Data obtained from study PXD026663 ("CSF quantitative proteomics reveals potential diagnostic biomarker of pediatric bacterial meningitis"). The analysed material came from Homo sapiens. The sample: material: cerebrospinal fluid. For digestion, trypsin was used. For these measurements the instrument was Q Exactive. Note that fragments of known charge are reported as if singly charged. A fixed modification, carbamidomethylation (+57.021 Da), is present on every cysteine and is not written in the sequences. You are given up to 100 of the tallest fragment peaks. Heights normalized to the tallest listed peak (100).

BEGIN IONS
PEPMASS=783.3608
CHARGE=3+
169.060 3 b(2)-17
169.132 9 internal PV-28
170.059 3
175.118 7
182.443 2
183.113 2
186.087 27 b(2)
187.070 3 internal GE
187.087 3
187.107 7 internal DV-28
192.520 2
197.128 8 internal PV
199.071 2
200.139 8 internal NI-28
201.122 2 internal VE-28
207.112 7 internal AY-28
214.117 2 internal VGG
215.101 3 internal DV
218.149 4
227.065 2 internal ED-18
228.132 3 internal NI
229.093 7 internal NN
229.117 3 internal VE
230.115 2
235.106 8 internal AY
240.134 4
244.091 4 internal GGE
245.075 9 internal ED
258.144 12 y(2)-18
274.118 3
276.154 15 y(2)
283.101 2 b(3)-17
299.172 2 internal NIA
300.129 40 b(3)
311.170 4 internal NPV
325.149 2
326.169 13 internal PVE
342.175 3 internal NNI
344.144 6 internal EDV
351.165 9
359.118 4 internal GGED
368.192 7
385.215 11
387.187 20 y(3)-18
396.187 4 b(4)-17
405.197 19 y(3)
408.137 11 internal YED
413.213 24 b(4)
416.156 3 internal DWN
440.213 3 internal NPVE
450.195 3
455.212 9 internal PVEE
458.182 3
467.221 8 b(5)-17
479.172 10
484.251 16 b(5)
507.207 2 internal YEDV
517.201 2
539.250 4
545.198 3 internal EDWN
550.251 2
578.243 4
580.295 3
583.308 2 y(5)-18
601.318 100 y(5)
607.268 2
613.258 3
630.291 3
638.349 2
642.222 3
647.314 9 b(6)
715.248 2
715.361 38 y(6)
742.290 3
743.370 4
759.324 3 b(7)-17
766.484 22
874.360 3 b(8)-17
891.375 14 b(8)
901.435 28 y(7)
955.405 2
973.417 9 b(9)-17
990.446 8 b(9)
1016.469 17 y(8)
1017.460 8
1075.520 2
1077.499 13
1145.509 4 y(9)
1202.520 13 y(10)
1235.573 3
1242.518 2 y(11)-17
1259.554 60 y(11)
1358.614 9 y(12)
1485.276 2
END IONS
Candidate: ANNIAYEDVVGGEDWNPVEEK
Probability: 99%
Runners-up: nothing close
Mods: none; Chemical formula: C102H150N26O38; Precursor error: +0.1 ppm; Intensity explained: 80%; Cleavages seen: 16 of 20; Protein's organism: Homo sapiens; Order not shown by the fragments: A1-N2, E7-D8, P17-V18, E20-K21